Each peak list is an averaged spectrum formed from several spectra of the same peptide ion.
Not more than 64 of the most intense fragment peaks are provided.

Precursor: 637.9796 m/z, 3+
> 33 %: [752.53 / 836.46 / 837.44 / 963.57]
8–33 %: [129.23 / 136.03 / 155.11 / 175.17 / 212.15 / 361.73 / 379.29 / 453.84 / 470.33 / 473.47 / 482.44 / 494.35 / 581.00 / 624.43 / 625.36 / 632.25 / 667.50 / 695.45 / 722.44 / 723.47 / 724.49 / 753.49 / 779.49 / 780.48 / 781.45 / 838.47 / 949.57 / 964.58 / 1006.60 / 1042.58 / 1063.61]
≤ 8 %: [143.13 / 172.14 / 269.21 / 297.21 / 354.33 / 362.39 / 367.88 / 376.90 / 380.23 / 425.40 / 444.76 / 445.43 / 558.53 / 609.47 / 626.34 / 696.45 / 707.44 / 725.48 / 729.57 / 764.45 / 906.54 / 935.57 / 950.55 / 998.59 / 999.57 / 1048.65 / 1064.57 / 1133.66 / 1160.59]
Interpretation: RAQGGPGAGPGGLGGPMDFGR (very high, 99%)
Calculated monoisotopic mass: 1910.9170 Da
Matched intensity: 81%
Backbone bonds with an ion: 14 of 20
Ion assignments:
a1: 129.23
y1: 175.17
y6 2+: 361.73
b9 2+: 376.90
y3: 379.29
y3 isotope: 380.23
b10 2+: 425.40
b11 2+: 453.84
b5: 470.33
b12-H2O 2+: 473.47
b12 2+: 482.44
y4: 494.35
b14-H2O 2+: 558.53
y12 2+: 581.00
y13 2+: 609.47
b7: 624.43
y5: 625.36
y5 isotope: 626.34
prec-H2O 3+: 632.25
a8: 667.50
b8: 695.45
b8 isotope: 696.45
y6: 722.44
y6 isotope: 723.47
a9: 724.49
b9: 752.53
b9 isotope: 753.49
y7: 779.49
y7 isotope: 780.48
y8: 836.46
y8 isotope: 837.44
b11: 906.54
y9: 949.57
y9 isotope: 950.55
b12: 963.57
b12 isotope: 964.58
y10: 1006.60
y11: 1063.61
y11 isotope: 1064.57
b14: 1133.66
y12: 1160.59

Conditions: The sample originates from Zea mays. The fragments were produced by HCD. Expect fragment mass errors of up to 0.5 m/z.